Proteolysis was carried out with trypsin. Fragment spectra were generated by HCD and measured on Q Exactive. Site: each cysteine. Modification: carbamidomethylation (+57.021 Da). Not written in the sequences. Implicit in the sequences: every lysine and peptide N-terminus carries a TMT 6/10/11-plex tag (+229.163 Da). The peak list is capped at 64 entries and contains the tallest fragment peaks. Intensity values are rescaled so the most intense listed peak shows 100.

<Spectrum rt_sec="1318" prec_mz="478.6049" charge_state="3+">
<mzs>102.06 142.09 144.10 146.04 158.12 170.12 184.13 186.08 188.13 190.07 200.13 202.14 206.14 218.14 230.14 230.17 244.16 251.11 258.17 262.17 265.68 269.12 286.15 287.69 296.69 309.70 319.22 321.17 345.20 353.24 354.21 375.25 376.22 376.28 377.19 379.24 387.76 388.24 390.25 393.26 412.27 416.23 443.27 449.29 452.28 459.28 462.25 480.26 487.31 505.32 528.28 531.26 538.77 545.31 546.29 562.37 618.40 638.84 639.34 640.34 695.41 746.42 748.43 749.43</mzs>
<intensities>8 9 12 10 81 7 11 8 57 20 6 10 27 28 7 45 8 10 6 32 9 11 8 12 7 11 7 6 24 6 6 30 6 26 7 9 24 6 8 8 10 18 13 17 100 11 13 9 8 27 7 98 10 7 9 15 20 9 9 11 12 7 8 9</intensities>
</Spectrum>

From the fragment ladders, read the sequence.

The neutral mass is 1432.793 Da for the 3+ precursor at m/z 478.6049.

Take water plus a proton (19.018) as the start and read the y series from the C-terminus:
y1 376.28: +357.26 = K(+229.16)
y2 505.32: +129.04 = E
y3 618.40: +113.08 = L/I
Remainder from the last y ion to MH+: 815.40 = unidentified residues

The b-ion series, read from the N-terminus, with a start of 1.007 (one proton):
b1 345.20: +344.19 = D with the terminal +229.16
b2 416.23: +71.03 = A
b3 531.26: +115.03 = D

The complement of y 618.40 lies 285.15 from b 531.26: perhaps E + R, or V + W (order unknown)

These steps get as far as DAD{285.15}LEK, leaving the gaps open. Each L may be isoleucine.

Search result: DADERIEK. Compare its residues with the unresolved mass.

285.15 = ER (calculated 285.144)
Whole peptide: calculated 1432.793 Da, measured 1432.793.

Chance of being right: 99%
Explained peaks: 376.28 [y1], 505.32 [y2], 618.40 [y3], 309.70 [y3^2], 387.76 [y4^2], 452.28 [y5^2], 545.31 [y7^2], 345.20 [b1], 416.23 [b2], 531.26 [b3], 487.31 [y2-H2O], 244.16 [y2-H2O^2], 379.24 [y4-NH3^2], 443.27 [y5-H2O^2], 388.24 [a2], 528.28 [int(ERIE)], 102.06 [imm. E], 230.17 [cleaved tag]